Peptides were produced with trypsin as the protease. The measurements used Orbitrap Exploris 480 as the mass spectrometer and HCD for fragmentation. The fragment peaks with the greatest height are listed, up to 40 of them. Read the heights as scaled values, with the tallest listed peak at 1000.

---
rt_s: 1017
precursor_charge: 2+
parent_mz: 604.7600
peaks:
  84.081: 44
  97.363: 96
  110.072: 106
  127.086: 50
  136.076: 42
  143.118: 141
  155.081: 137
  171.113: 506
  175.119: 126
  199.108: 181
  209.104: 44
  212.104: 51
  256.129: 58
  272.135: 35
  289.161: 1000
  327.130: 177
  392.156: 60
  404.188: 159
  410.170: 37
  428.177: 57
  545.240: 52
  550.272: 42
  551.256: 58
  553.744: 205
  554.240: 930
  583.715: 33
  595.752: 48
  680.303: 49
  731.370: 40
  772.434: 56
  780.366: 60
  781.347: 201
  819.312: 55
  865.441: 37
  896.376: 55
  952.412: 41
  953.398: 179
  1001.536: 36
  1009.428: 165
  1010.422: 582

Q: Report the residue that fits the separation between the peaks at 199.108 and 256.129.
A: The spacing comes out at 57.021. That corresponds to glycine (G), residue mass 57.021.

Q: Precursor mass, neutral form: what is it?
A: Applying (m/z − 1.00728) × 2 yields 1207.505 Da.

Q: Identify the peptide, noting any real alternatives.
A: TPGGDTEFN(+0.98)NR, probability 98%

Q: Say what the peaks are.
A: 289.161: y(2); 554.240: y(10)++; 1010.422: y(9); 171.113: a(2); 781.347: y(6); 199.108: b(2); 953.398: y(8); 327.130: internal-PGGD; 404.188: y(3); 155.081: internal-PG; 175.119: y(1); 256.129: b(3); 551.256: y(4); 428.177: b(5); 896.376: y(7); 545.240: y(10)-H2O++; 212.104: internal-PGG; 127.086: internal-PG-CO; 680.303: y(5); 595.752: parent-H2O++; 410.170: b(5)-H2O; 272.135: y(2)-NH3

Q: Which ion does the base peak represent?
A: Peak at m/z 289.161, assigned y(2): the last 2 residues (NR), charge 1+.

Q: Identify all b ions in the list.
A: b2, b3 and b5.

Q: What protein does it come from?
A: TonB-dependent receptor (Pden_4382, A1BAA2), residues 209 to 219.

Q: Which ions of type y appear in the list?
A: y1, y2, y3, y4, y5, y6, y7, y8, y9 and y10.